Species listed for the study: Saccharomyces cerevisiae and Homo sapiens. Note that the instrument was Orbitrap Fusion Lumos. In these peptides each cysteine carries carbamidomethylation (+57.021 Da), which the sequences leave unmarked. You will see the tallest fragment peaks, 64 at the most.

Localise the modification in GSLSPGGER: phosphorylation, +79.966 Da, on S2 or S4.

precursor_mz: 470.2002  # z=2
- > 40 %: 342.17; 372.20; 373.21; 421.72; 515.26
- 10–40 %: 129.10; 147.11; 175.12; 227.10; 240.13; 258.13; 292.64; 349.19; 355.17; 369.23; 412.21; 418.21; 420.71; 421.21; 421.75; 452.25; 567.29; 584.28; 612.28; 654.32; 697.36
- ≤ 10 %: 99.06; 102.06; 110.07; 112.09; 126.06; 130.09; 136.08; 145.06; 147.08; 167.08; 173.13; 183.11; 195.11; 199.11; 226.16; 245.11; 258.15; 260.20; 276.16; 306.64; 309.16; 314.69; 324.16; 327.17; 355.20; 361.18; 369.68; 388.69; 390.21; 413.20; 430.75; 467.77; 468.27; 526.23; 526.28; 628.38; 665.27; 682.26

The residue carrying it is S4: GSLS[Phospho]PGGER. S4 accounts for b2 at 145.06, b3 at 258.15 and y6 at 682.26, which S2 cannot do.

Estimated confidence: confident
Assignments: 102.06 imm. E | 112.09 imm. R-NH3 | 145.06 b2 | 175.12 y1 | 240.13 b3-H2O | 258.13 y5(2+) | 258.15 b3 | 292.64 y6-H3PO4(2+) | 327.17 b4-H3PO4 | 349.19 y7-H3PO4(2+) | 361.18 y3 | 418.21 y4 | 421.21 p-H3PO4(2+) | 515.26 y5 | 584.28 y6-H3PO4 | 682.26 y6 | 697.36 y7-H3PO4